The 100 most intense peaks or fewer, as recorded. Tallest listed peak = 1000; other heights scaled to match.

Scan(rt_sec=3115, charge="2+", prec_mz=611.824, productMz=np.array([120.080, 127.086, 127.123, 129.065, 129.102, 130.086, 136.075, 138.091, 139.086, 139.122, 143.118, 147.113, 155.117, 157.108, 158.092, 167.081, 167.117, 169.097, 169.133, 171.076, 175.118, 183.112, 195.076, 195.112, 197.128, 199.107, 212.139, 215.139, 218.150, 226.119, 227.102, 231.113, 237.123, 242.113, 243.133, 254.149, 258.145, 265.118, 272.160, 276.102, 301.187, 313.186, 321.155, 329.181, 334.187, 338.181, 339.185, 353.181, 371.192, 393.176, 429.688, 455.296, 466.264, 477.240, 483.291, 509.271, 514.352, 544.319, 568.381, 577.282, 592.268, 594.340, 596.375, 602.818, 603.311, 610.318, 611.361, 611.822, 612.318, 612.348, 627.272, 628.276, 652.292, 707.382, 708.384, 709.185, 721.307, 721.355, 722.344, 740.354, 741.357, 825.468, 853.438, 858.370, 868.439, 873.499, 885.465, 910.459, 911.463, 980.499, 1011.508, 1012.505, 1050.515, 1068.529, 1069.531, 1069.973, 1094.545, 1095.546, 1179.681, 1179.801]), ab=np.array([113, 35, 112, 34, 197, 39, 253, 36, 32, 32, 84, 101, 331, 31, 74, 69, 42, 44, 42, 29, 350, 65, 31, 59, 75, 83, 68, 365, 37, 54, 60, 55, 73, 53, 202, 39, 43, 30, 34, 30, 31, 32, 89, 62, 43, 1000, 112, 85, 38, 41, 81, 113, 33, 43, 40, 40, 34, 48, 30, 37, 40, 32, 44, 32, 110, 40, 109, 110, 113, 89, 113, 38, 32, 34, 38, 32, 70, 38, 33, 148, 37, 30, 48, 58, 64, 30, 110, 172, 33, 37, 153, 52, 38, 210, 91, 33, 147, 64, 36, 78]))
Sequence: (+26.02)-KGTGLLSSDYR (90%)
Modified residues: an acetaldehyde adduct on the N-terminus
Monoisotopic mass: 1221.6354 Da
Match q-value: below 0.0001
Protein: Zinc finger CCCH-type antiviral protein 1 (ZC3HAV1, Q7Z2W4)
Location: 401-411
Measured neutral mass: 1221.633 Da
Order not fixed by the main ion series: S7-D9
Annotation: 338.181 = y2, 175.118 = y1, 155.117 = b1, 136.075 = imm(Y), 1068.529 = y10, 910.459 = y8, 1011.508 = y9, 740.354 = y6, 627.272 = y5, 612.318 = precursor^2 M+1, 455.296 = a5, 127.123 = a1, 339.185 = y2 M+1, 885.465 = b9, 611.822 = precursor^2, 603.311 = precursor-17^2, 1069.531 = y10 M+1, 321.155 = y2-17, 353.181 = b4-17, 158.092 = y1-17, 212.139 = b2, 868.439 = b9-17, 329.181 = internal GTGL, 195.112 = b2-17, 1012.505 = y9 M+1, 853.438 = y7, 596.375 = b6, 483.291 = b5, 254.149 = internal TGL-18, 628.276 = y5 M+1, 1050.515 = y10-18, 741.357 = y6 M+1, 272.160 = internal TGL, 722.344 = y6-18, 466.264 = b5-17, 911.463 = y8 M+1, 602.818 = precursor-18^2, 313.186 = b3, 157.108 = y1-18, 568.381 = a6

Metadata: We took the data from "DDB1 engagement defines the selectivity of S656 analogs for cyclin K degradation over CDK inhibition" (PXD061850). Sample species: Homo sapiens. Sample conditions: strain: OCI-AML5; material: cells. Digested with trypsin. Instrument: Q Exactive HF, HCD.